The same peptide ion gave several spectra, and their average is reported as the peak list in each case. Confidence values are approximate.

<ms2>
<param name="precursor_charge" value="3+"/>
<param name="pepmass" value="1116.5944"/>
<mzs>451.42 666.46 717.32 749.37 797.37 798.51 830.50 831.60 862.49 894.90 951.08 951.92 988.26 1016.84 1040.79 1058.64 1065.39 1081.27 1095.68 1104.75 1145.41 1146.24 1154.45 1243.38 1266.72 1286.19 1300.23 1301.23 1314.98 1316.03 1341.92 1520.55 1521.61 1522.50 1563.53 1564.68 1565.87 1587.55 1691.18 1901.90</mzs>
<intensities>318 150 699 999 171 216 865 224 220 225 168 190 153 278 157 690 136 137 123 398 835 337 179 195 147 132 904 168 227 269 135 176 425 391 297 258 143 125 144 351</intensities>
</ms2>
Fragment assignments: 451.42 y1; 666.46 y3; 717.32 b4; 797.37 y4; 830.50 b5; 831.60 b5 iso1; 1040.79 y7; 1104.75 b18^2+; 1145.41 b19-18^2+; 1154.45 b19^2+; 1316.03 y22^2+; 1341.92 b23^2+
Top hit: (itraq8)-GLELIPSENFTSVSVMQ(deam)AVGSVMTNK(itraq8)
Confidence: speculative, 30%
Also possible: (itraq8)-GLELIPSEN(deam)FTSVSVMQAVGSVMTNK(itraq8) (speculative, 30%); another sequence or form (tentative, 40%)

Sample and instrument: Taxonomy: Arabidopsis thaliana. Dissociation method: CID. The fragment scans are low resolution (about ±0.5 m/z).